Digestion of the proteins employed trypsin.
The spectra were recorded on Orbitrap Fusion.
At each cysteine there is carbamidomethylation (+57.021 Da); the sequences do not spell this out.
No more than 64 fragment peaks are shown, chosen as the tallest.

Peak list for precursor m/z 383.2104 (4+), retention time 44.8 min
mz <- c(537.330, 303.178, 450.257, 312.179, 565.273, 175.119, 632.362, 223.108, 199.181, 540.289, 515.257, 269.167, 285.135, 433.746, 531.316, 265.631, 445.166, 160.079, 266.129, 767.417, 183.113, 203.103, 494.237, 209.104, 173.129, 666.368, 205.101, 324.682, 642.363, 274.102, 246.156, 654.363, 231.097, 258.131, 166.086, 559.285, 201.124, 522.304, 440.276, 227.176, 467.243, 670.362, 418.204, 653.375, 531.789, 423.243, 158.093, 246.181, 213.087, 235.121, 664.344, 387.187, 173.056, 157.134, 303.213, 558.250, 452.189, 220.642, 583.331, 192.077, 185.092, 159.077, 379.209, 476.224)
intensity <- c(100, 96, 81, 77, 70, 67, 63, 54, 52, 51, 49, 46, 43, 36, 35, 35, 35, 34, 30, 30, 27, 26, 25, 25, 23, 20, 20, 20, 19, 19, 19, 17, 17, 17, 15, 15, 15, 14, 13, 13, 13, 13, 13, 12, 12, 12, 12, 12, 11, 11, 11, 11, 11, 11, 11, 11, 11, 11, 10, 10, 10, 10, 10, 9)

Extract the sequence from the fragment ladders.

Taking the precursor at m/z 383.2104 with its charge of 4+, we get a neutral mass of 1528.812 Da.

y ions in order from the C-terminus, measured from water plus a proton (19.018):
y1 175.119: +156.101 = R
y2 303.213: +128.094 = K
y3 440.276: +137.063 = H
y4 537.330: +97.054 = P
y5 666.368: +129.038 = E
y6 767.417: +101.049 = T
From the final y ion to the whole peptide (MH+): 762.40 = an unassigned stretch

b series | from N-terminus | start H+ (1.007):
b2 209.104: +208.097 = a gap that may be A + H (this step gives no order)
b4 379.209: +170.105 = a gap that may be A + V, or G + L/I (this step gives no order)
b5 494.237: +115.028 = D
b6 565.273: +71.036 = A
b7 664.344: +99.071 = V

Between the cleavages of b 664.344 and y 767.417, by the precursor mass: 99.07 = V

These singly charged ions give only part of the sequence: {208.097}{170.105}DAVVTEPHKR.

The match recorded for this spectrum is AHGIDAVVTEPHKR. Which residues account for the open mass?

- AH: calculated 208.096, observed 208.097
- GI: calculated 170.106, observed 170.105
Whole peptide: calculated 1528.811 Da, measured 1528.812.

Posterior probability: 0.99
Peak assignments:
- 175.119: y1
- 303.213: y2
- 440.276: y3
- 220.642: y3^2
- 537.330: y4
- 269.167: y4^2
- 666.368: y5
- 767.417: y6
- 433.746: y7^2
- 209.104: b2
- 379.209: b4
- 494.237: b5
- 565.273: b6
- 664.344: b7
- 158.093: y1-NH3
- 423.243: y3-NH3
- 324.682: y5-H2O^2
- 476.224: b5-H2O
Likely co-fragmented peptide: FHCIAPDQR (3+, m/z 381.85): b2 285.135, y2 303.178, y3 418.204, b3 445.166, y4 515.257, b4 558.250